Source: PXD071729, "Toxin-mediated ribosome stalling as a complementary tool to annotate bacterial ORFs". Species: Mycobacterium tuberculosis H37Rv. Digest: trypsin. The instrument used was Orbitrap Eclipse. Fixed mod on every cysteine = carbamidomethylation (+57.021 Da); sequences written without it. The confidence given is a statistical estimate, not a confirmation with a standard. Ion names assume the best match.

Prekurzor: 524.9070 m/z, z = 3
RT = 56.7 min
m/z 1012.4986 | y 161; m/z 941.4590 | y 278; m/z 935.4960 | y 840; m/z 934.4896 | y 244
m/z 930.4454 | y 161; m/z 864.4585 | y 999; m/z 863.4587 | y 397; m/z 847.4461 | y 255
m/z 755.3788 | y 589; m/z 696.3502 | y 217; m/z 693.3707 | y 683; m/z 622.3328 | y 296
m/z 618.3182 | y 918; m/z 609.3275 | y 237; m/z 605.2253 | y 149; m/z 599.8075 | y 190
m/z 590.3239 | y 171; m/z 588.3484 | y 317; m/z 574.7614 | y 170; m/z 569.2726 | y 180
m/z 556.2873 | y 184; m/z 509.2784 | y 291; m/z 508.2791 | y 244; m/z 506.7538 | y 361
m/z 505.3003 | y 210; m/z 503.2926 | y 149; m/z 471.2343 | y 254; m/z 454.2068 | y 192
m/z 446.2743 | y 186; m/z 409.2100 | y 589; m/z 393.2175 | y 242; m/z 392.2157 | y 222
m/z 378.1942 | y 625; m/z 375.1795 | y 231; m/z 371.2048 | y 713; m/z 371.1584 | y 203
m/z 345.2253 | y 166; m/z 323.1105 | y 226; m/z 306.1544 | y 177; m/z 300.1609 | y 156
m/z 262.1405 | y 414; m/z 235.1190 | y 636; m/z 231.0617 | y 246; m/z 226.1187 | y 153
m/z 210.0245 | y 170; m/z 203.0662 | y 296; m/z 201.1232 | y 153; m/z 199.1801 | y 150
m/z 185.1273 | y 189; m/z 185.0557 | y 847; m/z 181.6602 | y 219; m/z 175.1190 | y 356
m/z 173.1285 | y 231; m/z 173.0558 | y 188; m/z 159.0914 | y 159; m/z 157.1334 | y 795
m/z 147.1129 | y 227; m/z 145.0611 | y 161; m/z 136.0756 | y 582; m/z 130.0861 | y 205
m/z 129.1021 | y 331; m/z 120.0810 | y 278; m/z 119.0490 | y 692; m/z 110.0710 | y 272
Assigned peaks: y1 (175.12), y3 (345.23), y4 (446.27), y6 (618.32), y7 (755.38), y7^2+ (378.19), y8 (941.46), y8^2+ (471.23), y9 (1012.50), y9^2+ (506.75), y10^2+ (556.29), y11^2+ (599.81), b2 (173.06), a2 (145.06), imm(H) (110.07), imm(W) (159.09)
Putative IDs:
1) DGSDSVAWHGDTIGR	99%
Elemental formula: C65H97N21O25 | Mass error: +1.7 ppm | From protein: Fe2OG dioxygenase domain-containing protein (Rv1000c, L7N6A4) | Residues: 116-130 | Observed mass: 1571.699 Da | Order taken from the database: D1-G2, S3-D4, G10-D11, I13-G14